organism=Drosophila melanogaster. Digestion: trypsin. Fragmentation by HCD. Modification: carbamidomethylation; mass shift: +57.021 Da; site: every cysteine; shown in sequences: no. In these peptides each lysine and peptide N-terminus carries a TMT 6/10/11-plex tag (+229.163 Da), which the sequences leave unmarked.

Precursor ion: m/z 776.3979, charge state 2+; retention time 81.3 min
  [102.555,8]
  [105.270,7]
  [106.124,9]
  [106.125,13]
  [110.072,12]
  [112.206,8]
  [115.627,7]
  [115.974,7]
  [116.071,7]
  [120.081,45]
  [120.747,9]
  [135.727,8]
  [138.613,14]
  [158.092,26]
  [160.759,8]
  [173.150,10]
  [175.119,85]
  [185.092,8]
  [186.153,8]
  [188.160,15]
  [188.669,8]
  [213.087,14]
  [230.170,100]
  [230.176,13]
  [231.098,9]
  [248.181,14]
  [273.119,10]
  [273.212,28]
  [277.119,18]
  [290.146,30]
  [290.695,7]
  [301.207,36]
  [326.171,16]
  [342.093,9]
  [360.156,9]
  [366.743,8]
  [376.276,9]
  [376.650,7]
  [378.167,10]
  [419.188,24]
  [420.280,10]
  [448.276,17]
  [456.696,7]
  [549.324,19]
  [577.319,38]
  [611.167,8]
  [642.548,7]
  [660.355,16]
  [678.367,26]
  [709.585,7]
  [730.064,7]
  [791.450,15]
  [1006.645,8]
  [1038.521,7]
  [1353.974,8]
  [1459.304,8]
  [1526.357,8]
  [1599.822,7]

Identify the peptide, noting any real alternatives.
AFETLLNDEDR (high, 99%)

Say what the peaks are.
230.170 is intact tag | 175.119 is y1 | 120.081 is immonium F | 577.319 is b3 | 301.207 is b1 | 290.146 is y2 | 273.212 is a1 | 678.367 is b4 | 158.092 is y1-NH3 | 419.188 is y3 | 549.324 is a3 | 277.119 is internal FE | 448.276 is b2 | 660.355 is b4-H2O | 791.450 is b5 | 213.087 is internal ET-H2O | 273.119 is y2-NH3 | 378.167 is internal FET | 420.280 is a2 | 360.156 is internal FET-H2O | 231.098 is internal ET

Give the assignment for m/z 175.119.
The signal at m/z 175.119 is annotated y1: the last residue (R), charge 1+.